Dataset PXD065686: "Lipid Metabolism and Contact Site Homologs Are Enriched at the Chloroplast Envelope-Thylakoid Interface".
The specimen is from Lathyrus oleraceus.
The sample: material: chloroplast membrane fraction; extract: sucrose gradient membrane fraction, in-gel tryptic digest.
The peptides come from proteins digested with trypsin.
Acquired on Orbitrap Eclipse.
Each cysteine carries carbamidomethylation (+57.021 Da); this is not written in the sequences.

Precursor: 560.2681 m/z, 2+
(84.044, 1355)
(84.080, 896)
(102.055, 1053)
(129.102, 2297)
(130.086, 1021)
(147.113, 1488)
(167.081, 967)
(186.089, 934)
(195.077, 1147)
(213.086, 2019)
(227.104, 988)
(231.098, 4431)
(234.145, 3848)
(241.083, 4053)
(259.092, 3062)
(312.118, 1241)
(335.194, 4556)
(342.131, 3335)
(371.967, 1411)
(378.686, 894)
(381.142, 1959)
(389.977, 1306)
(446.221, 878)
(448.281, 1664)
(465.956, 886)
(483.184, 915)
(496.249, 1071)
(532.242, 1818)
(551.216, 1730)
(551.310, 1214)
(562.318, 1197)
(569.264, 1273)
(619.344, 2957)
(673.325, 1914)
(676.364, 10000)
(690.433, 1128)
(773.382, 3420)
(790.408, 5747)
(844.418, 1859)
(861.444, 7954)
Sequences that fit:
- EEANGGNLTSK (0.99)
Modified residues: none
Chemical formula: C44H74N14O20
Precursor error: +1.1 ppm
Matched intensity: 72%
Cleavages seen: 9 of 10
Protein match: Uncharacterized protein (KIW84_053031, A0A9D5AG35)
Residues: 127-137
Species: Pisum sativum
Precursor neutral mass: 1118.522 Da
Order not shown by the fragments: none
Assignments: {"84.04": "imm(E-H2O)", "84.08": "imm(K-NH3)", "102.06": "a1", "129.10": "y1-H2O", "130.09": "y1-NH3", "147.11": "y1", "186.09": "int. AN", "231.10": "a2", "234.15": "y2", "241.08": "b2-H2O", "259.09": "b2", "312.12": "b3-H2O", "335.19": "y3", "448.28": "y4", "483.18": "b5-H2O", "562.32": "y5", "619.34": "y6", "676.36": "y7", "773.38": "y8-NH3", "790.41": "y8", "844.42": "y9-NH3", "861.44": "y9"}